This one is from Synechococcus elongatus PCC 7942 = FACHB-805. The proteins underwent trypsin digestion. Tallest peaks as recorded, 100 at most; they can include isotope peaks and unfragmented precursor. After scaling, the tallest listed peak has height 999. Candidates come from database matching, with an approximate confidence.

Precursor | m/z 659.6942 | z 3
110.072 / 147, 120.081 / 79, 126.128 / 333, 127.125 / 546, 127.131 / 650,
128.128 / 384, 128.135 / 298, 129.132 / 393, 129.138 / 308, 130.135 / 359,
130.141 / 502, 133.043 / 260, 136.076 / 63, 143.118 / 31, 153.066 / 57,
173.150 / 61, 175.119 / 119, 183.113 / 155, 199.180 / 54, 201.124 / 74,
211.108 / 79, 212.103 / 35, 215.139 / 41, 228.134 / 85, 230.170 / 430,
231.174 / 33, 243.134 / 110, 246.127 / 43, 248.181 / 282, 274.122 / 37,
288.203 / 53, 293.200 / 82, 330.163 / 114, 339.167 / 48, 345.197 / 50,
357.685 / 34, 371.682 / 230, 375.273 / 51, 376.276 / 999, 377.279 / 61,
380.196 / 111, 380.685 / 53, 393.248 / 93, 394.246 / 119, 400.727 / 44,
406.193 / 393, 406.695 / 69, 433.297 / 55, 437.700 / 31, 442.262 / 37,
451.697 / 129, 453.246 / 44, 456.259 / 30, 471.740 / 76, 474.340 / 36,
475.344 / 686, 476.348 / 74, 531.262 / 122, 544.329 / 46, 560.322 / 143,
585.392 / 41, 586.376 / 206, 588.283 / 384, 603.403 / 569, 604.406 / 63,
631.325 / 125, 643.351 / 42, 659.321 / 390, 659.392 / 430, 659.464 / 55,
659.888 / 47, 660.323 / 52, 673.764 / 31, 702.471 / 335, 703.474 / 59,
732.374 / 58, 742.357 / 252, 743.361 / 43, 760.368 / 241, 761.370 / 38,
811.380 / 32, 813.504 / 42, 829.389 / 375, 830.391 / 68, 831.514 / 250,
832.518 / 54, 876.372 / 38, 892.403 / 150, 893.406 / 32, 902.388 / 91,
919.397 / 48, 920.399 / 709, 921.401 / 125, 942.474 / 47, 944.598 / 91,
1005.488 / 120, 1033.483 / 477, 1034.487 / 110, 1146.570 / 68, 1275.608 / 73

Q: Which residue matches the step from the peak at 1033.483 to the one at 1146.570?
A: The gap amounts to 113.087; the matching residue is leucine or isoleucine (L/I) at residue mass 113.084.

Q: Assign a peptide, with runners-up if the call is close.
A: (tmt)-DGEGATC(cam)LIEVQVK(tmt)
Chance of being right: 99%

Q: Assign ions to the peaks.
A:
ion	m/z
tag reporter	126.13
tag reporter	127.13
tag reporter	127.13
tag reporter	128.13
tag reporter	128.14
tag reporter	129.13
tag reporter	129.14
tag reporter	130.14
tag reporter	130.14
imm(C(cam))	133.04
internal IE-CO	215.14
internal VQ	228.13
whole tag	230.17
whole tag isotope	231.17
internal IE	243.13
internal C(cam)L-CO	246.13
internal C(cam)L	274.12
b(1)+	345.20
y(1)+	376.28
y(1)+ isotope	377.28
y(2)+	475.34
y(2)+ isotope	476.35
b(3)+	531.26
y(3)-H2O+	585.39
y(3)-NH3+	586.38
b(4)+	588.28
y(3)+	603.40
y(3)+ isotope	604.41
y(4)+	702.47
y(4)+ isotope	703.47
a(6)+	732.37
b(6)-H2O+	742.36
b(6)-H2O+ isotope	743.36
b(6)+	760.37
b(6)+ isotope	761.37
y(5)-H2O+	813.50
y(5)+	831.51
y(5)+ isotope	832.52
a(7)+	892.40
a(7)+ isotope	893.41
b(7)-H2O+	902.39
b(7)+	920.40
b(7)+ isotope	921.40
y(6)+	944.60
a(8)+	1005.49
b(8)+	1033.48
b(8)+ isotope	1034.49
b(9)+	1146.57
b(10)+	1275.61

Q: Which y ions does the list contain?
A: y1, y2, y3, y4, y5 and y6.

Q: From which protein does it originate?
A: Arginine biosynthesis bifunctional protein ArgJ (argJ, Q5MZY1, Synechococcus sp.), residues 277 to 290; number of other genes with the same peptide: 1.

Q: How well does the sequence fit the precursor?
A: Since the calculated m/z is 659.6958, the error works out to -2.4 ppm.

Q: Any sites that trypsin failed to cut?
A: No.